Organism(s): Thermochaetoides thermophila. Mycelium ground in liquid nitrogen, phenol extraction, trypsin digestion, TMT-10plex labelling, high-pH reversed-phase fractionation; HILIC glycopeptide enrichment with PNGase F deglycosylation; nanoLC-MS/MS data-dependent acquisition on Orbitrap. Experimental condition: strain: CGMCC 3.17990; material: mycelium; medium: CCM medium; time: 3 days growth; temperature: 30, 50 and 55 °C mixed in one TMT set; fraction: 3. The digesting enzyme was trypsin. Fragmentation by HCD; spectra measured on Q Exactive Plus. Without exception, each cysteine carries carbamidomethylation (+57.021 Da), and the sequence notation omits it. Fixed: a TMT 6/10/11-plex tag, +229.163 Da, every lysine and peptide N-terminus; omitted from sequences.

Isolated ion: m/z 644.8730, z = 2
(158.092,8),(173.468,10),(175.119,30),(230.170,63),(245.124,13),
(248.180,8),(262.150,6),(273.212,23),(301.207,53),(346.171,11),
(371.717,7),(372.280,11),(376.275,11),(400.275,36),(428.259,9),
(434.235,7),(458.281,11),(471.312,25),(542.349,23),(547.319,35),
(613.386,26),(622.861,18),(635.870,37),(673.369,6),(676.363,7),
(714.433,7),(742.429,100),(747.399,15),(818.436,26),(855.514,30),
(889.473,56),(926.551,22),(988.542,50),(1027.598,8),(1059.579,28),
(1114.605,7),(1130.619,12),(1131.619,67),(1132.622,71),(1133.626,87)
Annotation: 175.119 = y1; 262.150 = y2; 434.235 = y4; 547.319 = y5; 676.363 = y6; 747.399 = y7; 818.436 = y8; 889.473 = y9; 988.542 = y10; 301.207 = b1; 400.275 = b2; 471.312 = b3; 542.349 = b4; 613.386 = b5; 742.429 = b6; 855.514 = b7; 926.551 = b8; 1027.598 = b9; 158.092 = y1-NH3; 245.124 = y2-NH3; 346.171 = y3-NH3; 273.212 = a1; 372.280 = a2; 714.433 = a6; 635.870 = p-H2O^2+; 230.170 = whole tag
Top candidate: AVAAAEIATSR
Reliability: confident, 99%
Modified residues: only the fixed ones
Elemental formula: C52[13C]4H98N15[15N]O18
Calculated monoisotopic mass: 1287.7350 Da
Mass error: -2.7 ppm
Bonds covered: 10 of 10
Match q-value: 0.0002
Source protein: Putative regulator of chromosome condensation protein (CTHT_0044600, G0S954)
Residues: 60-70
Organism: Chaetomium thermophilum
Observed mass: 1287.731 Da